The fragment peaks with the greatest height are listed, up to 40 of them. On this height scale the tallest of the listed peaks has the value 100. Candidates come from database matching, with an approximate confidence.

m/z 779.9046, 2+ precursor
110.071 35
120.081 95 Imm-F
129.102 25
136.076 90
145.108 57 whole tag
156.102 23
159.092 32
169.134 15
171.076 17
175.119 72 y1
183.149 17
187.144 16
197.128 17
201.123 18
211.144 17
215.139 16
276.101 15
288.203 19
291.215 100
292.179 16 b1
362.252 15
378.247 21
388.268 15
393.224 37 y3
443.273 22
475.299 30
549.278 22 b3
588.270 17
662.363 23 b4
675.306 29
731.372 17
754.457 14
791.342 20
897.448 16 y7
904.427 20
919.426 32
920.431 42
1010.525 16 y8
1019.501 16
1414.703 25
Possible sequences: {"[iTRAQ4plex]-FQELIFEDFAR": "secure, 99%"}
PTMs: an iTRAQ 4-plex tag on the N-terminus
Chemical formula: C71[13C]3H107N16[15N]O20
Calculated monoisotopic mass: 1557.7949 Da
Matched intensity: 31%
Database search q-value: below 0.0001
Protein: Protein Niban 2 (Niban2, Q8R1F1)
Protein's organism: Mus musculus
Order not fixed by the main ion series: Q2-E3, I5-D8, F9-A10

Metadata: Organism: Mus musculus. Proteolysis was carried out with trypsin. MS instrument: Q Exactive.